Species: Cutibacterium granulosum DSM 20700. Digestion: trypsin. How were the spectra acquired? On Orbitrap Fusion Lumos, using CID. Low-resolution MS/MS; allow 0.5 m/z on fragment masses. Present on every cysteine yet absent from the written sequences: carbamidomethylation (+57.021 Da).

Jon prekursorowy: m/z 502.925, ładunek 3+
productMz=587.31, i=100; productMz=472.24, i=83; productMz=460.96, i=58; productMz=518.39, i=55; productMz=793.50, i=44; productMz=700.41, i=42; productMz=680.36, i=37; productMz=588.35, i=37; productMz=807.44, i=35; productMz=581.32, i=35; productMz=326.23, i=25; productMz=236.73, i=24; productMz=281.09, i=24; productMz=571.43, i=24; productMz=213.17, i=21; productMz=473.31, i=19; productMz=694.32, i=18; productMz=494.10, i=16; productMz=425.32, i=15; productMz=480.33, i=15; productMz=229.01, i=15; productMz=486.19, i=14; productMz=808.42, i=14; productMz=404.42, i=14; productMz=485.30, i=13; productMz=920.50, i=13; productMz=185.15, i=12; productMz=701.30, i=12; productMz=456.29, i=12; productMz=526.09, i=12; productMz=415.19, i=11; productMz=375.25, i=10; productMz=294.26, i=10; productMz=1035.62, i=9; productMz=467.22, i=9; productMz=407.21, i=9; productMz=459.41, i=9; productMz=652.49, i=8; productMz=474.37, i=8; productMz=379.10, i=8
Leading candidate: TKDWYLLDPAER
Confidence: 99%
PTMs: none
Matched intensity: 61%
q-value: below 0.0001
Observed mass: 1505.753 Da
Order not fixed by the main ion series: T1-Y5, A10-R12
Ion assignments: y5 = 587.31, y4 = 472.24, b7^2 = 460.96, b8^2 = 518.39, y6 = 700.41, y5 iso1 = 588.35, b6 = 807.44, y4^2 = 236.73, b2-NH3 = 213.17, y4 iso1 = 473.31, b5 = 694.32, b6 iso1 = 808.42, b6^2 = 404.42, b7 = 920.50, y6 iso1 = 701.30, y3 = 375.25, y5^2 = 294.26, b8 = 1035.62, y7^2 = 407.21